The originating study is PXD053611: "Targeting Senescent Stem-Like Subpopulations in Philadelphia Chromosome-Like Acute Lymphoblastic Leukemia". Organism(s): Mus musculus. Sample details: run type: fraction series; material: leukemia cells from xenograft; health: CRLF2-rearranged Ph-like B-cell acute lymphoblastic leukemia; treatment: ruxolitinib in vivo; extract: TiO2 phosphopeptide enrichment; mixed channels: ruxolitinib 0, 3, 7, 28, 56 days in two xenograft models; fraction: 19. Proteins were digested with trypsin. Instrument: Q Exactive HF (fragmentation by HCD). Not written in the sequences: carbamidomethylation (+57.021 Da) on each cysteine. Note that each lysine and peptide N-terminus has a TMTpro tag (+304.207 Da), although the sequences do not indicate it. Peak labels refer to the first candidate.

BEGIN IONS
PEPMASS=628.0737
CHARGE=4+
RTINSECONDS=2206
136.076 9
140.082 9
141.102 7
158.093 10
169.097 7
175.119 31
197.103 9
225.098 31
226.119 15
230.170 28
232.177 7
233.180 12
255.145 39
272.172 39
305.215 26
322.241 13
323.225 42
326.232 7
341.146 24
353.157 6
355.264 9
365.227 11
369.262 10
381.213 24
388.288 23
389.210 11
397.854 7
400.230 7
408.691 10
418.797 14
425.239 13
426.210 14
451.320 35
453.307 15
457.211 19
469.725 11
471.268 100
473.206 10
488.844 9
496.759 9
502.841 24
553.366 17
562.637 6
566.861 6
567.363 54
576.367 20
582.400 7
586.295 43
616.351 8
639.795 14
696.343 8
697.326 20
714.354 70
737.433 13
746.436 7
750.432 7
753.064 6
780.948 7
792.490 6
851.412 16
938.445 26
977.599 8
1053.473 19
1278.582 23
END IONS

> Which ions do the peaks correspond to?
175.119 y1
272.172 y2
400.230 y3
471.268 y4
586.295 y5
714.354 y6
851.412 y7
426.210 y7 2+
938.445 y8
469.725 y8 2+
1053.473 y9
1278.582 y11
639.795 y11 2+
369.262 b1 2+
418.797 b2 2+
616.351 b5 2+
158.093 y1-NH3
255.145 y2-NH3
696.343 y6-H2O
697.326 y6-NH3
453.307 b3-H3PO4 2+
502.841 b4-H3PO4 2+
567.363 b5-H3PO4 2+
737.433 b8-H3PO4 2+
780.948 b9-H3PO4 2+
197.103 internal SH-CO
225.098 internal SH
226.119 internal PQ
341.146 internal PQD
353.157 internal SHQ
305.215 tag ion

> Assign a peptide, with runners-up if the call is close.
{"KVS[Phospho]VEPQDSHQDAQPR": "99%"}